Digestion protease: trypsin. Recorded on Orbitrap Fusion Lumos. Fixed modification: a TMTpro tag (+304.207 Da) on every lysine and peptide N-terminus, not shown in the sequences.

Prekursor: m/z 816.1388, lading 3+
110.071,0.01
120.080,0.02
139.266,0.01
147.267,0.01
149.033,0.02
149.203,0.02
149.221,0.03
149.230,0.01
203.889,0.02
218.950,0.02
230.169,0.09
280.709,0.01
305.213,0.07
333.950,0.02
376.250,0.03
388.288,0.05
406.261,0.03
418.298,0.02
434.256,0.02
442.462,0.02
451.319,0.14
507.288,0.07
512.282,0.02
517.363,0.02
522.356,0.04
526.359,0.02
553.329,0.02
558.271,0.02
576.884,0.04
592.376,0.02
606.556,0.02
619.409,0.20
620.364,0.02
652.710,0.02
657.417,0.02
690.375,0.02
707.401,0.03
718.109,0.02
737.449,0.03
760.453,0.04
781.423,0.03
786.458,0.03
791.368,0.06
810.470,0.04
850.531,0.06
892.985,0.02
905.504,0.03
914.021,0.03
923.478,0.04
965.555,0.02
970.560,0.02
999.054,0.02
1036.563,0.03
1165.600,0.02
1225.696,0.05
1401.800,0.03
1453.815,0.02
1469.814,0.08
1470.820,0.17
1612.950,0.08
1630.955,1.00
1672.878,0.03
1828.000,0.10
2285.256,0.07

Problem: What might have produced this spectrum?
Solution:
#1 W[Oxidation]LSSEIEETKPAK (prob. 0.90)

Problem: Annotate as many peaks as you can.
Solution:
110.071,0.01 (?)
120.080,0.02 (?)
139.266,0.01 (?)
147.267,0.01 (?)
149.033,0.02 (?)
149.203,0.02 (?)
149.221,0.03 (?)
149.230,0.01 (?)
203.889,0.02 (?)
218.950,0.02 (?)
230.169,0.09 (?)
280.709,0.01 (?)
305.213,0.07 (cleaved tag)
333.950,0.02 (?)
376.250,0.03 (?)
388.288,0.05 (?)
406.261,0.03 (?)
418.298,0.02 (?)
434.256,0.02 (?)
442.462,0.02 (?)
451.319,0.14 (y1+)
507.288,0.07 (b1+)
512.282,0.02 (?)
517.363,0.02 (?)
522.356,0.04 (y2+)
526.359,0.02 (y4++)
553.329,0.02 (?)
558.271,0.02 (?)
576.884,0.04 (y5++)
592.376,0.02 (a2+)
606.556,0.02 (?)
619.409,0.20 (y3+)
620.364,0.02 (?)
652.710,0.02 (?)
657.417,0.02 (?)
690.375,0.02 (?)
707.401,0.03 (b3+)
718.109,0.02 (?)
737.449,0.03 (?)
760.453,0.04 (internal ETKP)
781.423,0.03 (?)
786.458,0.03 (?)
791.368,0.06 (?)
810.470,0.04 (?)
850.531,0.06 (?)
892.985,0.02 (?)
905.504,0.03 (b10-H2O++)
914.021,0.03 (y11++)
923.478,0.04 (b5+)
965.555,0.02 (?)
970.560,0.02 (y12++)
999.054,0.02 (?)
1036.563,0.03 (b6+)
1165.600,0.02 (b7+)
1225.696,0.05 (?)
1401.800,0.03 (?)
1453.815,0.02 (?)
1469.814,0.08 (?)
1470.820,0.17 (?)
1612.950,0.08 (?)
1630.955,1.00 (?)
1672.878,0.03 (?)
1828.000,0.10 (b10+)
2285.256,0.07 (?)

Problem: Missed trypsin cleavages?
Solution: None present.

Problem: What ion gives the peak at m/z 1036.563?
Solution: Identity of m/z 1036.563: b6+ - the first 6 residues (WLSSEI), charge 1+.

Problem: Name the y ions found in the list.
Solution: y1, y2, y3, y4, y5, y11 and y12.